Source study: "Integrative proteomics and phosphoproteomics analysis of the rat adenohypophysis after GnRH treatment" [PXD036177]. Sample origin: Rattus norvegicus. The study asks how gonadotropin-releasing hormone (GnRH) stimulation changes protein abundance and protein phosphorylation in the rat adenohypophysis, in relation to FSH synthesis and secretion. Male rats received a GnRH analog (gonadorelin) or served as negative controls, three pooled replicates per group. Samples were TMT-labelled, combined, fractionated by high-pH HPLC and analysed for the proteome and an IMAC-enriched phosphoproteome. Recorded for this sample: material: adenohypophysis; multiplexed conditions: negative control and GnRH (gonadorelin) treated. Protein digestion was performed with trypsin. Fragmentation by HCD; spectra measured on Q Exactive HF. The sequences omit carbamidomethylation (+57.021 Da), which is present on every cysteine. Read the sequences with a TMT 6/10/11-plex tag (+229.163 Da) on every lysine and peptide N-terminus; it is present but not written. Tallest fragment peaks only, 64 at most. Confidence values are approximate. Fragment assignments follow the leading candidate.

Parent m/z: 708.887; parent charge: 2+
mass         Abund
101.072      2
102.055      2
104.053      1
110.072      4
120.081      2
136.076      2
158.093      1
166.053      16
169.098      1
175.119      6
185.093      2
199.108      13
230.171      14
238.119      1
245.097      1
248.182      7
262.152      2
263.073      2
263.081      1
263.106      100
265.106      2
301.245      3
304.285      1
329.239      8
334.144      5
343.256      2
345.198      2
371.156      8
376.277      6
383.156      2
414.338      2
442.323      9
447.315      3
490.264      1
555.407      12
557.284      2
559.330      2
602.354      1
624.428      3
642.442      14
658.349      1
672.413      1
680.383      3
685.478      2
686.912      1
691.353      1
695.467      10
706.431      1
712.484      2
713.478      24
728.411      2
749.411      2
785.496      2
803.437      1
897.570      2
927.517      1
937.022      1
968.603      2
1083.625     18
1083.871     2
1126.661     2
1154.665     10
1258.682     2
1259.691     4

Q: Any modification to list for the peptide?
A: Yes - oxidation on M12.

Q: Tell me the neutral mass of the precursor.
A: The neutral mass is 1415.759 Da, from (m/z − 1.00728) × 2.

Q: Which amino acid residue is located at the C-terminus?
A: Methionine [M].

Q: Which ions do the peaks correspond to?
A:
* 263.106 = y2
* 713.478 = b5
* 1083.625 = b9
* 166.053 = y1
* 230.171 = cleaved tag
* 642.442 = b4
* 199.108 = y2-CH4SO
* 555.407 = b3
* 1154.665 = b10
* 695.467 = b5-H2O
* 442.323 = b2
* 371.156 = internal PSAD
* 329.239 = b1
* 334.144 = y3
* 624.428 = b4-H2O
* 301.245 = a1
* 968.603 = b8
* 185.093 = internal PS
* 897.570 = b7
* 685.478 = a5
* 102.055 = y1-CH4SO
* 169.098 = internal AP
* 104.053 = Imm-M
* 245.097 = y2-H2O

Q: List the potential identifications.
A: VIISAPSADAPM[+15.9949]
ID confidence: near certain, 98%

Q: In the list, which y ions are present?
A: y1, y2 and y3.